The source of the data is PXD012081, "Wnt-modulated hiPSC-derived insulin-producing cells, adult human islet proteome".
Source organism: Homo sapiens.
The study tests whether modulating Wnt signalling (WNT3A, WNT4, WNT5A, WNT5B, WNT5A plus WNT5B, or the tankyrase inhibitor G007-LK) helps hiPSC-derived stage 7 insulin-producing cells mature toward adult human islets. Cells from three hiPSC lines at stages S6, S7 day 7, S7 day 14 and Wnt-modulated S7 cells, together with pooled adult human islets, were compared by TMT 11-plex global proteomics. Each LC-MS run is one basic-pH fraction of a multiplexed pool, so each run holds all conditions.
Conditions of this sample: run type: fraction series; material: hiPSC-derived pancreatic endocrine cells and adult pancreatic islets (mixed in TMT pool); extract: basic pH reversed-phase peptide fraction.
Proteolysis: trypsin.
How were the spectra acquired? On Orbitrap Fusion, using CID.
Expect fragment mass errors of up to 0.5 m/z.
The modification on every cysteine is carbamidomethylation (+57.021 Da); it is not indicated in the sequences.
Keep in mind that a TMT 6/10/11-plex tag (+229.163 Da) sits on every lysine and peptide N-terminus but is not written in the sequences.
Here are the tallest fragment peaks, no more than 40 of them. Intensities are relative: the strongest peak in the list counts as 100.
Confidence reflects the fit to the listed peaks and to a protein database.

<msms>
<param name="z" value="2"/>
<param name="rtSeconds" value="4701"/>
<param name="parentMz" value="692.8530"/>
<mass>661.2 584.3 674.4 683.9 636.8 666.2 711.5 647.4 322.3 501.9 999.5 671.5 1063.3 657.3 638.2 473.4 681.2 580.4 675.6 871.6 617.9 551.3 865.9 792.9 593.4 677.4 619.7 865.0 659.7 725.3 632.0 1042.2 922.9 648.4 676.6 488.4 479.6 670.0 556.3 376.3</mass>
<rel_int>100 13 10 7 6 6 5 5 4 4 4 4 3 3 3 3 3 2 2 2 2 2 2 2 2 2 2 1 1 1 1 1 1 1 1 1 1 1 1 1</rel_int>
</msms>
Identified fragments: 322.3 (y2), 711.5 (y5), 674.4 (b4), 580.4 (y4-H2O), 657.3 (b4-NH3), 683.9 (prec-H2O++), 675.6 (b4 M+1)
ID: LSEDLM(ox)EFR, highly likely, 90%
Chemical formula: C57[13C]4H98N13[15N]O20S; Calculated mass: 1383.6907 Da; Intensity explained: 15%; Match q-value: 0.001; Protein: E3 ubiquitin-protein ligase TRAF7 (TRAF7, Q6Q0C0); Position in protein: 347-355; Species: Homo sapiens; Precursor neutral mass: 1383.691 Da